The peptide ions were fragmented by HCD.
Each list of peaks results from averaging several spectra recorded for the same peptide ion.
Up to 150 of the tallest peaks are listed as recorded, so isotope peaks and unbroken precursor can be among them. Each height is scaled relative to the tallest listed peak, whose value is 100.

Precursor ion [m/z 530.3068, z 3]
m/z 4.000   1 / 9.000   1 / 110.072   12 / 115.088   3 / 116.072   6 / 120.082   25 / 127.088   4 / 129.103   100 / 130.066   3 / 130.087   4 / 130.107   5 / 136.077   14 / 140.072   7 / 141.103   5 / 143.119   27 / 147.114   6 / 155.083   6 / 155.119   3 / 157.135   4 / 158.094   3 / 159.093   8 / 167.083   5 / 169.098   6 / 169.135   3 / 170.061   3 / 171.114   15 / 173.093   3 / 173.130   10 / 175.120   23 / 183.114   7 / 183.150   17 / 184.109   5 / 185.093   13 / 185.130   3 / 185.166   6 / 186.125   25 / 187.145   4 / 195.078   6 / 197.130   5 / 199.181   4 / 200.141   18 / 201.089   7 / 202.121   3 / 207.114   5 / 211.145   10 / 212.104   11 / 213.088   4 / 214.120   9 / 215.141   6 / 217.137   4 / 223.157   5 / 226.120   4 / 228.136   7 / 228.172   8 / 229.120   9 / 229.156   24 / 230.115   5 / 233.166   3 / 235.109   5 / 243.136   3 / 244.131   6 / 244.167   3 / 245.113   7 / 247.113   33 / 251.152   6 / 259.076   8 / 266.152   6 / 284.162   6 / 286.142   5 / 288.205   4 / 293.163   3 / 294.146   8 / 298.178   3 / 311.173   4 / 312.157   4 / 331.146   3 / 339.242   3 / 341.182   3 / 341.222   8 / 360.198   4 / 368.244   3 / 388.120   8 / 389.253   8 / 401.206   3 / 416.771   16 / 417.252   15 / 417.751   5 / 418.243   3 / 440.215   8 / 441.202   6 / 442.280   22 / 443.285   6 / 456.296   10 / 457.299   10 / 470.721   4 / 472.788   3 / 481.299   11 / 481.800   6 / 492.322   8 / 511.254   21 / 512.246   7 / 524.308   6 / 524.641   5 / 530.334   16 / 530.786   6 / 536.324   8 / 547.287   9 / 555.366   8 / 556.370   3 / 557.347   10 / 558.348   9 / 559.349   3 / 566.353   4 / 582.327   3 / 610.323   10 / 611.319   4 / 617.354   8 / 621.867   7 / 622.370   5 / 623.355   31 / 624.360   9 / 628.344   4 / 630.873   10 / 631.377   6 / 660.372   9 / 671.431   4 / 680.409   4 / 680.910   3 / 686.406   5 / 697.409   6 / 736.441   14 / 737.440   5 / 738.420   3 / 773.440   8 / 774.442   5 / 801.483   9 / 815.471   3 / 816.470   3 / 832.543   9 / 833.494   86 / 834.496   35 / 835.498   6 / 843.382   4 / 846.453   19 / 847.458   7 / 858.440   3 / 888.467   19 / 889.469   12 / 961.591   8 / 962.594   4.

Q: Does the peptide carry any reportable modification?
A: None.

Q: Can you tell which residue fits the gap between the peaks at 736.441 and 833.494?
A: The peaks are 97.053 apart, matching proline (P) with residue mass 97.053.

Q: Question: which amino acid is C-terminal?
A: Residue: arginine (R).

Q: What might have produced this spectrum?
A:
1) QTVEAVKPLSFTLR | confident, 99%

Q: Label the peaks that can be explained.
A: 120.082 imm(F) | 158.094 y1-17 | 175.120 y1 | 186.125 y3-18^2+ | 202.121 a2 | 212.104 b2-18 | 213.088 b2-17 | 230.115 b2 | 288.205 y2 | 298.178 internal-PLS | 311.173 b3-18 | 312.157 b3-17 | 339.242 internal-KPL | 389.253 y3 | 401.206 internal-TVEA | 417.252 y7^2+ | 417.751 y7^2+ 13C | 418.243 b8-18^2+ | 440.215 b4-18 | 441.202 b4-17 | 472.788 y8-17^2+ | 481.299 y8^2+ | 481.800 y8^2+ 13C | 511.254 b5-18 | 524.308 precursor-18^3+ | 524.641 precursor-18^3+ 13C | 536.324 y4 | 557.347 y10-18^2+ | 566.353 y10^2+ | 610.323 b6-18 | 611.319 b6-18 13C | 621.867 y11-18^2+ | 622.370 y11-18^2+ 13C | 623.355 y5 | 624.360 y5 13C | 630.873 y11^2+ | 631.377 y11^2+ 13C | 680.409 y12^2+ | 680.910 y12^2+ 13C | 736.441 y6 | 737.440 y6 13C | 738.420 b7-18 | 816.470 y7-17 | 833.494 y7 | 834.496 y7 13C | 835.498 y7 13C2 | 961.591 y8 | 962.594 y8 13C